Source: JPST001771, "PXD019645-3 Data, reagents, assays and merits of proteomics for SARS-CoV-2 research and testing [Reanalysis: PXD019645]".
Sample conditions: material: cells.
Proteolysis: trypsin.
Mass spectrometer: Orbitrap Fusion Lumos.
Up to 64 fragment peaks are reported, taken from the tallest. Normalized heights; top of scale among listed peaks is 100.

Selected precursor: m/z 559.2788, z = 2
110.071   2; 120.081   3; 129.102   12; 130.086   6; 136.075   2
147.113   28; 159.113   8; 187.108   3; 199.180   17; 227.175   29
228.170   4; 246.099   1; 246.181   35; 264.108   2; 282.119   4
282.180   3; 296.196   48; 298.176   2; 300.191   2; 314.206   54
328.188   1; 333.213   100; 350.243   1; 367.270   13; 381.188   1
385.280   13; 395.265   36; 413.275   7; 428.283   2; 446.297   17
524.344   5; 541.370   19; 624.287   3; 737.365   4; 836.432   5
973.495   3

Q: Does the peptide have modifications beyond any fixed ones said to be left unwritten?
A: Reportable modification: yes; carbamidomethylation on C7.

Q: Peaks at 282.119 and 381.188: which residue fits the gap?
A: The gap comes to 99.069. The residue that fits is valine (V), residue mass 99.068.

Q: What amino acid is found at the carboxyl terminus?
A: Lysine [K].

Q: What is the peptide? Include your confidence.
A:
#1 GSHVLSC[Carbamidomethyl]MVK 99%

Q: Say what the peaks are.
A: 110.071 is immonium H | 129.102 is y1-H2O+ | 130.086 is y1-NH3+ | 147.113 is y1+ | 228.170 is y2-H2O+ | 246.181 is y2+ | 264.108 is b3-H2O+ | 282.119 is b3+ | 381.188 is b4+ | 624.287 is y5+ | 737.365 is y6+ | 836.432 is y7+ | 973.495 is y8+

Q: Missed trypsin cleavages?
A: Missed cleavages: none.

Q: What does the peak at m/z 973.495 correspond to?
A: The ion observed at m/z 973.495 is y8+. It represents the last 8 residues (HVLSCMVK), charge 1+.

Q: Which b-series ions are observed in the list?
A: b3 and b4.

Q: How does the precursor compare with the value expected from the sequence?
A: Using the theoretical m/z of 559.2783, one obtains an error of +0.9 ppm.